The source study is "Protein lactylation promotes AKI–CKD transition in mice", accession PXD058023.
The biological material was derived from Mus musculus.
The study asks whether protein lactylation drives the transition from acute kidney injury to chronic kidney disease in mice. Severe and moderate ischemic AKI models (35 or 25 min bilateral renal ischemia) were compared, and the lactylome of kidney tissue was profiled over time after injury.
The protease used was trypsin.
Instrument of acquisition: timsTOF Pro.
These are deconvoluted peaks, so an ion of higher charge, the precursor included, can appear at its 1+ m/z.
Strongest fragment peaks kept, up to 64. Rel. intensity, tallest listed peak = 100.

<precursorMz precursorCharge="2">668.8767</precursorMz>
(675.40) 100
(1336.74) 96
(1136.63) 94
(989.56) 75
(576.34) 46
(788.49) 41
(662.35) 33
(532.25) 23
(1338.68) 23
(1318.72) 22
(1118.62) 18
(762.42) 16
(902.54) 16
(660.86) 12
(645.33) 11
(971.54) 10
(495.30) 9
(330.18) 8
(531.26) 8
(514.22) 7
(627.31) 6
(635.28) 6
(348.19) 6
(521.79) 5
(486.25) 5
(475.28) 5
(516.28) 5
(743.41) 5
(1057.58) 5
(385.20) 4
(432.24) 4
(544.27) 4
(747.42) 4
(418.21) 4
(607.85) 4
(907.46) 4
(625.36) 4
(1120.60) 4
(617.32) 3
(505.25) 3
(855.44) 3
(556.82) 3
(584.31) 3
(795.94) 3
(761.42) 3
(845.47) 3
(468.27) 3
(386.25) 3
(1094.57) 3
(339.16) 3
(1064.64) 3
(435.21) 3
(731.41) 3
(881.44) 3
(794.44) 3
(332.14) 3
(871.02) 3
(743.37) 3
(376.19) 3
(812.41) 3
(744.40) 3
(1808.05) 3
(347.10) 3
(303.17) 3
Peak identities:
475.28  y3 +K(+86.04)NK
576.34  y4 +T
675.40  y5 +V
788.49  y6 +I
902.54  y7 +N
989.56  y8 +S
1136.63  y9 +F
625.36  y10²⁺ +L
348.19  b3 +SLF
662.35  b6 +SNI
761.42  b7 +V
971.54  y8-H2O
1118.62  y9-H2O
330.18  b3-H2O
531.26  b5-H2O
532.25  b5-NH3
645.33  b6-NH3
743.41  b7-H2O
744.40  b7-NH3
1336.74  precursor
Top hit: SLFSNIVTK(+86.04)NK
Confidence in the match: 85%
Lower-ranked matches: SLFSNIVTKNK(+86.04) - 5%
The peaks do not settle the modification site.
Molecular formula: C60H101N15O19 | Mass error: -0.7 ppm | Explained intensity: 73% | Cleavages seen: 8 of 10 | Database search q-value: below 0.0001 | Protein match: Bifunctional purine biosynthesis protein ATIC (Atic, Q9CWJ9) | Protein's organism: Mus musculus | Measured neutral mass: 1335.739 Da | Order not shown by the fragments: K9-K11